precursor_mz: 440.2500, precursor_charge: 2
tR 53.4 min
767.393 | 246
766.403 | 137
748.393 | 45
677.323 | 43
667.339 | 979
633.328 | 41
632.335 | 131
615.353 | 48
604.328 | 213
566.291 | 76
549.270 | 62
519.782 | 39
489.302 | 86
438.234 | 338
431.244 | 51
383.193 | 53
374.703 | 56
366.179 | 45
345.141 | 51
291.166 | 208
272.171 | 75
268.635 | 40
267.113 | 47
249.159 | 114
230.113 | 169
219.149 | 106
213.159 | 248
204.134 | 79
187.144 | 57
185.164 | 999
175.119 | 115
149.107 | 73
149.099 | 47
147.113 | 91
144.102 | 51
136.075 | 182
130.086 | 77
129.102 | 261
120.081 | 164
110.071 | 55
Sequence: LVTQFSGK - 99%
PTMs: none | Molecular formula: C40H66N10O12 | Calculated mass: 878.4862 Da | Share of listed intensity explained: 67% | Bonds covered: 7 of 7 | Order not fixed by the main ion series: none
Peak labels:
* 120.08 = immonium F
* 129.10 = y1-H2O
* 130.09 = y1-NH3
* 147.11 = y1
* 185.16 = a2
* 204.13 = y2
* 213.16 = b2
* 230.11 = TQ internal
* 291.17 = y3
* 374.70 = y7-H2O²⁺
* 431.24 = parent-H2O²⁺
* 438.23 = y4
* 549.27 = y5-NH3
* 566.29 = y5
* 667.34 = y6
* 748.39 = y7-H2O
* 766.40 = y7

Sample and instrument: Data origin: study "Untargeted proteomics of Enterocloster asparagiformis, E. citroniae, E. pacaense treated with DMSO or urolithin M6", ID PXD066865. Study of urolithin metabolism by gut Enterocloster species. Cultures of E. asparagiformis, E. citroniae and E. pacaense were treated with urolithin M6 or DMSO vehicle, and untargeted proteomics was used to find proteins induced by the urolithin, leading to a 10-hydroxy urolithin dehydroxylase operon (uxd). Conditions of this sample: material: cell lysate; treatment: vehicle (DMSO); time: 4 h. Digestion: trypsin. Recorded on Orbitrap Fusion.